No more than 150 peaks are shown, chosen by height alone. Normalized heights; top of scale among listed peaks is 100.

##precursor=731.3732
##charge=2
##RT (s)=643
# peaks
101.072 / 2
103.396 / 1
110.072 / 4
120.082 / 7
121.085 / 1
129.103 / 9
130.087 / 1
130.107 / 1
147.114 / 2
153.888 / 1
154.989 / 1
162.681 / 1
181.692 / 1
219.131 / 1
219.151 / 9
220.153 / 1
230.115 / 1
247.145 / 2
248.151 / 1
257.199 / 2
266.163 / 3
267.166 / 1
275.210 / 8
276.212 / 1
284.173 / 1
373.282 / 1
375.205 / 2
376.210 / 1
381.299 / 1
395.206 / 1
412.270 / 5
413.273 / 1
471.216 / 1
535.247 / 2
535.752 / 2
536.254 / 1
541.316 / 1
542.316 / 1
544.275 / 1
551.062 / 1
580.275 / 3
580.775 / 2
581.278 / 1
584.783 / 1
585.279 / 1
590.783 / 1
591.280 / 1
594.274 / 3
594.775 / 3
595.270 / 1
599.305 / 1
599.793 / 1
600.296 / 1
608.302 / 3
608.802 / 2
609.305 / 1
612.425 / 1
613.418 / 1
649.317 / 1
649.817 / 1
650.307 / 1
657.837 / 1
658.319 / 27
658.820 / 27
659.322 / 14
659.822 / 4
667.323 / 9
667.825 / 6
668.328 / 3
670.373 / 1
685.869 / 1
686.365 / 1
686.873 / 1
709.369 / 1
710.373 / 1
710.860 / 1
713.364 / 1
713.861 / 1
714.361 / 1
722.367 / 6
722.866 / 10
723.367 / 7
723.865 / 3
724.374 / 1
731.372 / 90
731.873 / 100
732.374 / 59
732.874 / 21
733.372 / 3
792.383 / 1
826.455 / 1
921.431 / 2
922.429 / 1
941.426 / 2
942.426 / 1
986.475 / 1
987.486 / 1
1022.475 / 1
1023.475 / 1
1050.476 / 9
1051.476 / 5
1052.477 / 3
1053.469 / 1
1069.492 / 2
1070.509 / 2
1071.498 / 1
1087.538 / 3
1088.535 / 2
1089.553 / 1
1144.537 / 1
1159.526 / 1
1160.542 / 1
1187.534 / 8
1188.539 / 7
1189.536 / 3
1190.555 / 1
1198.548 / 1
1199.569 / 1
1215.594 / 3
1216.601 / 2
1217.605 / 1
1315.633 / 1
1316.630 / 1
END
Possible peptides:
1) FVQTC[Carbamidomethyl]REEHKK	99%
Mods: carbamidomethylation on C5
Molecular formula: C62H100N20O19S
Theoretical neutral mass: 1460.7194 Da
Intensity explained: 89%
Order not shown by the fragments: T4-C5
Peaks accounted for: 731.873 parent^2+ M+1, 731.372 parent^2+, 732.374 parent^2+ M+2, 658.820 b10^2+ M+1, 658.319 b10^2+, 732.874 parent^2+ M+3, 659.322 b10^2+ M+2, 722.866 parent-17^2+, 219.151 a2, 1050.476 b8, 129.103 y1-18, 275.210 y2, 1187.534 b9, 1188.539 b9 M+1, 723.367 parent-17^2+ M+1, 120.082 F immonium, 722.367 parent-18^2+, 1051.476 b8 M+1, 412.270 y3, 110.072 H immonium, 659.822 b10^2+ M+3, 723.865 parent-17^2+ M+2, 594.274 b9^2+, 608.302 y9^2+, 1087.538 y8, 1215.594 y9, 1052.477 b8 M+2, 1189.536 b9 M+2, 266.163 internal-HK, 594.775 b9^2+ M+1, 1216.601 y9 M+1, 147.114 y1, 921.431 b7, 247.145 b2, 101.072 Q immonium, 1070.509 y8-17, 608.802 y9^2+ M+1, 257.199 y2-18, 1088.535 y8 M+1, 375.205 b3, 609.305 y9^2+ M+2, 1022.475 a8, 276.212 y2 M+1, 724.374 parent-17^2+ M+3, 922.429 b7 M+1, 1315.633 b10, 413.273 y3 M+1, 599.793 y9-17^2+, 1316.630 b10 M+1, 220.153 a2 M+1, 826.455 y6, 792.383 b6, 541.316 y4, 649.317 b10-18^2+, 657.837 y10^2+, 395.206 internal-EHK, 1217.605 y9 M+2, 544.275 y8^2+, 1023.475 a8 M+1, 248.151 b2 M+1, 600.296 y9-17^2+ M+1, 267.166 internal-HK M+1, 130.087 y1-17, 230.115 internal-QT, 376.210 b3 M+1, 542.316 y4 M+1, 130.107 y1-18 M+1, 121.085 F immonium M+1

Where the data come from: Sampled organism(s): Homo sapiens. Sample conditions: extract: whole proteome; method: triplex SILAC (light/medium/heavy), basic reversed-phase fractionation, Q Exactive; silac mix: light DMSO, medium lenalidomide 1 uM, heavy lenalidomide 10 uM; fraction: 18. The fragmentation method was HCD.